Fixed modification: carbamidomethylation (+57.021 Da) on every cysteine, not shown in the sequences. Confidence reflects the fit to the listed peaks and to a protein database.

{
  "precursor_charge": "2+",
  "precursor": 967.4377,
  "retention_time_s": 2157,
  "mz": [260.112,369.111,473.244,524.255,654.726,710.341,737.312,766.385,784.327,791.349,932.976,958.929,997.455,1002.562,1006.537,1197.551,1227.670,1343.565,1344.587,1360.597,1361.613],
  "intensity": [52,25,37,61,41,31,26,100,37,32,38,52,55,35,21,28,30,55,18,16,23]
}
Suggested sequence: MVTNGAYM[Oxidation]LESFTPNDK, 90%
Calculated mass: 1932.8598 Da
Mass error: +0.6 ppm
Matched intensity: 34%
Backbone bonds with an ion: 4 of 16
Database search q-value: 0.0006
Organism: Brucella abortus
Observed mass: 1932.861 Da
Ion assignments: 473.244 is y4, 791.349 is y7-NH3, 958.929 is precursor-NH3²⁺, 997.455 is b9, 1197.551 is y10, 1343.565 is b12-NH3, 1360.597 is b12

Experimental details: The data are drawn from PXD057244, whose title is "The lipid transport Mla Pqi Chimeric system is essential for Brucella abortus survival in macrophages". Sample organism: Brucella abortus. Sample conditions: material: cell lysate; extract: Strep-tag affinity pull-down of MpcA (MagStrep XT beads). The peptides result from digestion with trypsin. Recorded on timsTOF Pro.